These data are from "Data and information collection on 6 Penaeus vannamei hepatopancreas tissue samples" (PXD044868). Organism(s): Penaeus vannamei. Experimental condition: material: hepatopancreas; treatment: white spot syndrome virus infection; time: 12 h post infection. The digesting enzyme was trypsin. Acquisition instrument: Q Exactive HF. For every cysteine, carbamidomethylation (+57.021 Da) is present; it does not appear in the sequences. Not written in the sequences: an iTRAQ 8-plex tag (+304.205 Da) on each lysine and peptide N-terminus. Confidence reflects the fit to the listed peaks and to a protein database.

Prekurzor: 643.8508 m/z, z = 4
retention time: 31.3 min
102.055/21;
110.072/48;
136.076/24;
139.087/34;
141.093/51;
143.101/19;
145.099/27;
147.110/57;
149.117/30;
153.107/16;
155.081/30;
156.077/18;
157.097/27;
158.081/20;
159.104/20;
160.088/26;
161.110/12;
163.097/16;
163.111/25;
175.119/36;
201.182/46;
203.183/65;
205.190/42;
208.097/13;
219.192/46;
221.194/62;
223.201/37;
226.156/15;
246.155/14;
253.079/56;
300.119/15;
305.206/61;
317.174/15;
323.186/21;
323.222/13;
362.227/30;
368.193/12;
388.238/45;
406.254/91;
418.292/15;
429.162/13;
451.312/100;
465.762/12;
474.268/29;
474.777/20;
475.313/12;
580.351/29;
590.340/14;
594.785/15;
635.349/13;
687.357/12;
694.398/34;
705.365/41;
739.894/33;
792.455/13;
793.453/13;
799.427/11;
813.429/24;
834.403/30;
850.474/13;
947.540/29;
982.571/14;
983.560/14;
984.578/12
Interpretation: TPSDEPN[+0.9840]KFPGVNEK - 95%
Chemical formula: C93[13C]21H182N27[15N]3O36 | Error: -8.1 ppm | Explained intensity: 32% | Source protein: Apple domain-containing protein (C7M84_019268, A0A423SF89) | Organism: Penaeus vannamei | Measured neutral mass: 2571.374 Da | Order not shown by the fragments: P2-S3, P6-K8
Peak annotations: 102.055 is immonium E | 388.238 is y4-H2O++ | 406.254 is b1+ | 451.312 is y1+ | 465.762 is y6-NH3++ | 474.268 is y6++ | 475.313 is a2+ | 580.351 is y2+ | 590.340 is b3+ | 687.357 is b4-H2O+ | 694.398 is y3+ | 705.365 is b4+ | 739.894 is b8++ | 793.453 is y4+ | 813.429 is b9++ | 834.403 is b5+ | 850.474 is y5+ | 947.540 is y6+